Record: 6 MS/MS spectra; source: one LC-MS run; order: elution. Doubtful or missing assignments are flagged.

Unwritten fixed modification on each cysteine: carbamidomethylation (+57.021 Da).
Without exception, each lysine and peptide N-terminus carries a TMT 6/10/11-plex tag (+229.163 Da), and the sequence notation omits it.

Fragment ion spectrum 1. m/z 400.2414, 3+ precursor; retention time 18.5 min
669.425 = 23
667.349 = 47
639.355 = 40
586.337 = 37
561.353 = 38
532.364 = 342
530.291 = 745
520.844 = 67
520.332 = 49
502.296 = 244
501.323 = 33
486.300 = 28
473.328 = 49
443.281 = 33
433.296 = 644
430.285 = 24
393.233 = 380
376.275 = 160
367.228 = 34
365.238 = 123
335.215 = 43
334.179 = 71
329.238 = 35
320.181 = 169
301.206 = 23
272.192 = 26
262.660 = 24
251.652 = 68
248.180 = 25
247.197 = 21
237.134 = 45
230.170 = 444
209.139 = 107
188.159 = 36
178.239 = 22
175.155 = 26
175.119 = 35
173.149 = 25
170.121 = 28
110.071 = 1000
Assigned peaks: none
Best match: no peptide assigned
Measured neutral mass: 1197.702 Da

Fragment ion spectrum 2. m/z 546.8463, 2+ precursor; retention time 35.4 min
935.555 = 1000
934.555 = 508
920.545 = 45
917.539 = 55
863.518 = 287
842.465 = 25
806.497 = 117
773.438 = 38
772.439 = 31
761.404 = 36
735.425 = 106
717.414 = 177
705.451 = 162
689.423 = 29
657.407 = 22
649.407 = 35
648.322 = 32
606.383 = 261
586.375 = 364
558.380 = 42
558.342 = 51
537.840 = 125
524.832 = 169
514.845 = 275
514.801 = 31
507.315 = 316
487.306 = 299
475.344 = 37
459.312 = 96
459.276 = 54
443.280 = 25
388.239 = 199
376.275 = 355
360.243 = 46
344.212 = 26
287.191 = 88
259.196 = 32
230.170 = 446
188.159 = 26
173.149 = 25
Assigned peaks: none
Best match: no peptide assigned
Measured neutral mass: 1091.678 Da

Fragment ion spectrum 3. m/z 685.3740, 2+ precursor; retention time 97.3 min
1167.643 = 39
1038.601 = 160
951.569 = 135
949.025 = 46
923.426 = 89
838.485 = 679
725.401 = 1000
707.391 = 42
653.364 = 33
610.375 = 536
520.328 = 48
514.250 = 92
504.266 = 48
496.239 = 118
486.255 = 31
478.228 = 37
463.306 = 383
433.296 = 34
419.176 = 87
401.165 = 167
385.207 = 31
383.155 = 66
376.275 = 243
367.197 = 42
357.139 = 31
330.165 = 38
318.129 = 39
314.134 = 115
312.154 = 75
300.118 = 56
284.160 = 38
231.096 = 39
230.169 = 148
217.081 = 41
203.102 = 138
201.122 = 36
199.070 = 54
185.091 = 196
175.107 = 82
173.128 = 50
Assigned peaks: none
Best match: no confident match
Measured neutral mass: 1368.733 Da

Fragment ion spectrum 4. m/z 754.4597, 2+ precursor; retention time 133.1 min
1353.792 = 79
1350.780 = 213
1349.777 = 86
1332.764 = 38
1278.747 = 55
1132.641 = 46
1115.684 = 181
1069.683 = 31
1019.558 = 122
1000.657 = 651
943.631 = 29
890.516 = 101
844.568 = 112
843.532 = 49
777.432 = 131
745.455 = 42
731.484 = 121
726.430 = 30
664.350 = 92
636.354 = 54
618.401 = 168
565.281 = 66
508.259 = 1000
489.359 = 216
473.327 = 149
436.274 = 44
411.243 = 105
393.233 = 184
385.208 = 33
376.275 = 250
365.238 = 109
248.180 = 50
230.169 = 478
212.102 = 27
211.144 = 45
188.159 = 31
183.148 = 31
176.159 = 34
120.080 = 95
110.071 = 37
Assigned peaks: none
Best match: unassigned
Measured neutral mass: 1506.905 Da

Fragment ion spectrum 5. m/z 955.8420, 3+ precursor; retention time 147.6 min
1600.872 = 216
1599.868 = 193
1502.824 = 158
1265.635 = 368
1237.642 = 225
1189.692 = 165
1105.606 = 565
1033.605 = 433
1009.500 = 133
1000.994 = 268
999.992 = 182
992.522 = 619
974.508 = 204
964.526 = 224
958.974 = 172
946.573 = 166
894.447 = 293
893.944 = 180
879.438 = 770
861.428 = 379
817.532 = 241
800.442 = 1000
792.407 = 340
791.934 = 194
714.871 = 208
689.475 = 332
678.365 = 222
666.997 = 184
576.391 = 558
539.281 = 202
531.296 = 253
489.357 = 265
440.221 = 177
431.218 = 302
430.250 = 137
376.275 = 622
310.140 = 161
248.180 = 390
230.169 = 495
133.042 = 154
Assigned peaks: none
Best match: no reliable match
Measured neutral mass: 2864.504 Da
Part of the spectrum fits: EATFNSLLCPPDTGVSEQLSLK [z=3] - y1 376.275, b2 430.250, y2 489.357, b3 531.296, y3 576.391, b4 678.365, y4 689.475, b5 792.407, y5 817.532, b6 879.438, y6 946.573, b7 992.522, y7 1033.605, b8 1105.606, y9 1189.692, b9 1265.635, y12 1502.824

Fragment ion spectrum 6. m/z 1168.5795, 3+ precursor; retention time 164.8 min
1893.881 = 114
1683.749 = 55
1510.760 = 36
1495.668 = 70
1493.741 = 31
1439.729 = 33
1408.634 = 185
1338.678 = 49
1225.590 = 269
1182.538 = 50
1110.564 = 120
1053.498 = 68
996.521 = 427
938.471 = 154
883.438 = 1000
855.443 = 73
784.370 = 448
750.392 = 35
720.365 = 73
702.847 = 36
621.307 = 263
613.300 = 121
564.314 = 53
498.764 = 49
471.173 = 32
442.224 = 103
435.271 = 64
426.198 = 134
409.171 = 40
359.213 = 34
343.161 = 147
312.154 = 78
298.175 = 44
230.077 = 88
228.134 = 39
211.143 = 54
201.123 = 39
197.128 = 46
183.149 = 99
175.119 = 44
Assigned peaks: none
Best match: unassigned
Measured neutral mass: 3502.717 Da
Part of the spectrum fits: EFDYVINDLTAVPISTSPEEDSTWEFLR [z=3] - y1 175.119, y3 435.271, y4 564.314, b3 621.307, y5 750.392, b4 784.370, b5 883.438, y7 938.471, b6 996.521, y8 1053.498, b7 1110.564, y9 1182.538, b8 1225.590, b9 1338.678, y11 1408.634, b10 1439.729, y12 1495.668, b11 1510.760, y14 1683.749, y16 1893.881

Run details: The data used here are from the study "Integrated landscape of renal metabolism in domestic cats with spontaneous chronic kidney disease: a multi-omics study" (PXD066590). Sample from Felis catus. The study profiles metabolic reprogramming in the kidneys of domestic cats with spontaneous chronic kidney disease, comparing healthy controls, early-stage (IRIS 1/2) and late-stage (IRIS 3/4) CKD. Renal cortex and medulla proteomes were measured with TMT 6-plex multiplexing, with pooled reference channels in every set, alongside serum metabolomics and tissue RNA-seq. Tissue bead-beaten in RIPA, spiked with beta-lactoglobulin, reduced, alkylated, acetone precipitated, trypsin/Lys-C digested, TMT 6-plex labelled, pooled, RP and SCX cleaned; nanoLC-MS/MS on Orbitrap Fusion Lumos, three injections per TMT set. Recorded for this sample: material: kidney cortex. The enzyme used for digestion was trypsin. The instrument in this experiment was Orbitrap Fusion Lumos.